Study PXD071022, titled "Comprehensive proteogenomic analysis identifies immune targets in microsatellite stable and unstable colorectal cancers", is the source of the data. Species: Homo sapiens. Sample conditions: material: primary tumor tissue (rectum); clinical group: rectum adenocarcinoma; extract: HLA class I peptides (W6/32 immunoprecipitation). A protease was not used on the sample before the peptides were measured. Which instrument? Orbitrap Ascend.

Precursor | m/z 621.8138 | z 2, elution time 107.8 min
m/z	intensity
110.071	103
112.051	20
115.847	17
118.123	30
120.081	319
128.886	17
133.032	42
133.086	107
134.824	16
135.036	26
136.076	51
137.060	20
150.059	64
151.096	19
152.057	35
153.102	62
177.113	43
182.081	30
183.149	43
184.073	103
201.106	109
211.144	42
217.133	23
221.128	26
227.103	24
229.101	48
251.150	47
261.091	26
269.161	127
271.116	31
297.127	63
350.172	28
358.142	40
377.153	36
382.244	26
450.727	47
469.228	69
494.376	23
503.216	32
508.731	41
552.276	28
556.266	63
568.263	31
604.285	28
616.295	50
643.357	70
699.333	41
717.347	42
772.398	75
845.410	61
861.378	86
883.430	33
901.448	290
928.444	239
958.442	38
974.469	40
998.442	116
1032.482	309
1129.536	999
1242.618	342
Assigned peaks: {"110.071": "H immonium", "120.081": "F immonium", "183.149": "a2", "201.106": "internal PM-CO", "211.144": "b2", "229.101": "internal PM", "251.150": "y2-H2O", "261.091": "internal ME", "269.161": "y2", "358.142": "internal PME", "382.244": "y3", "556.266": "b9++", "643.357": "y5", "772.398": "y6", "861.378": "b7", "883.430": "y7-H2O", "901.448": "y7", "974.469": "b8", "1032.482": "y8", "1129.536": "y9", "1242.618": "prec"}
Sequences that fit:
1. IPMEEFNLHL (prob. 99%)
Molecular formula: C57H87N13O16S; Calculated monoisotopic mass: 1241.6114 Da; Error: +1.3 ppm; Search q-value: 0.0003; Observed mass: 1241.613 Da; Order taken from the database: F6-N7
Probable second peptide in the scan: FPEELTQTFM, charge 2, m/z 621.79; its peaks: y1 150.059, y2 297.127, b4 503.216, b5 616.295, b6 717.347, b7 845.410